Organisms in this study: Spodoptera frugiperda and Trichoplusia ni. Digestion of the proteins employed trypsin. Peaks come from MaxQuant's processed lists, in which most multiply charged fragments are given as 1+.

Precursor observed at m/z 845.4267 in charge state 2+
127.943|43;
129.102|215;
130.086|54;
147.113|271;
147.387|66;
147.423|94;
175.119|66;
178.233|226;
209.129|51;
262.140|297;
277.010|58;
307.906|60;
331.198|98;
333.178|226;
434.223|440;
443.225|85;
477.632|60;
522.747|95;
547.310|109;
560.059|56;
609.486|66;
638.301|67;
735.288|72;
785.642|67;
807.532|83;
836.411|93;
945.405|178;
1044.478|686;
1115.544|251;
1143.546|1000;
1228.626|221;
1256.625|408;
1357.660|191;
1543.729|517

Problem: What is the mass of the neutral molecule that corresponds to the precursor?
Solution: 1688.839 Da, i.e. (m/z − 1.00728) × 2.

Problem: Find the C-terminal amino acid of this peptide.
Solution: Lysine, symbol K.

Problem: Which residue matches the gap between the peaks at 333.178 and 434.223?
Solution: The separation is 101.045, consistent with threonine (T) at residue mass 101.048.

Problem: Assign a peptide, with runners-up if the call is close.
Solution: GMEENRDIVVITADK
P(correct): 99%
Lower-ranked matches: none

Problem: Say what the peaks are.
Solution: {"b10": 1143.546, "b9": 1044.478, "b14": 1543.729, "y4": 434.223, "b11": 1256.625, "y2": 262.140, "y1": 147.113, "a10": 1115.544, "y3": 333.178, "y1-18": 129.102, "b12": 1357.660, "b8": 945.405, "y5": 547.310, "b9(2+)": 522.747, "prec-18(2+)": 836.411, "y1-17": 130.086}

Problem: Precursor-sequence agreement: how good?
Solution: With a calculated m/z of 845.4274, the error comes to -0.9 ppm.